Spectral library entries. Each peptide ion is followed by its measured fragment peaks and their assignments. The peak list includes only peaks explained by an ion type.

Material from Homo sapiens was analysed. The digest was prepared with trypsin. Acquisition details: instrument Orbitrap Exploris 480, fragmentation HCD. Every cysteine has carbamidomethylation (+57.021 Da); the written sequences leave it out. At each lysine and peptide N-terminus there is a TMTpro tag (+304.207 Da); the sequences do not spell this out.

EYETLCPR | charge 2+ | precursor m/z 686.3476
112.087	27	imm(R-NH3)
136.075	16	imm(Y)
158.092	20	y1-NH3
175.119	45	y1
255.145	100	y2-NH3
272.171	78	y2
305.214	19	intact tag
376.149	20	int YET-H2O
394.160	21	int YET
406.261	12	a1
415.175	41	y3-NH3
432.201	25	y3
434.256	44	b1
545.286	23	y4
597.319	26	b2
646.333	82	y5
726.362	51	b3
775.374	16	y6
799.415	9	a4
809.399	22	b4-H2O
827.409	63	b4
912.498	7	a5
922.481	9	b5-H2O
938.438	79	y7
940.496	22	b5
Estimated confidence: very high, 99%

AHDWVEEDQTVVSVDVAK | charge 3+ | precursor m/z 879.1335
110.071	10	imm(H)
159.092	28	imm(W)
159.113	8	int VS-CO
187.108	15	int VS
201.123	11	int TV
229.118	7	int VE
244.093	11	int DQ
302.134	11	int SVD
305.214	19	intact tag
314.672	46	b3++
376.251	24	b1
401.203	6	int VSVD
407.712	89	b4++
451.320	87	y1
457.246	49	b5++
513.310	28	b2
521.767	68	b6++
522.357	100	y2
586.288	49	b7++
621.425	46	y3
628.337	88	b3
634.797	10	b8-H2O++
643.802	91	b8++
698.826	7	b9-H2O++
707.831	42	b9++
736.452	65	y4
749.350	96	b10-H2O++
758.356	20	b10++
786.422	14	a4
814.416	55	b4
835.521	22	y5
885.489	10	a5
913.484	64	b5
922.553	50	y6
1021.621	28	y7
1042.527	33	b6
1171.570	18	b7
1286.599	23	b8
Estimated confidence: very high, 99%

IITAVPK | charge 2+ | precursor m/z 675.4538
268.166	4	int AVP
305.214	38	intact tag
390.303	31	a1
418.298	62	b1
433.309	5	y1-H2O
451.320	29	y1
531.382	21	b2
548.373	100	y2
614.419	5	b3-H2O
632.430	23	b3
647.442	8	y3
685.456	10	b4-H2O
703.467	43	b4
718.478	5	y4
774.540	7	a5
802.535	29	b5
819.527	6	y5
932.609	4	y6
Estimated confidence: very high, 99%

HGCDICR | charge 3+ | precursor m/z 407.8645
110.071	53	imm(H)
112.087	21	imm(R-NH3)
157.108	5	y1-H2O
158.092	39	y1-NH3
175.119	100	y1
221.640	17	b1++
305.215	24	intact tag
318.123	7	y2-NH3
335.150	5	y2
387.680	6	b4++
448.234	10	y3
563.262	7	y4
659.320	75	b3
723.292	4	y5
780.313	12	y6
Estimated confidence: very high, 99%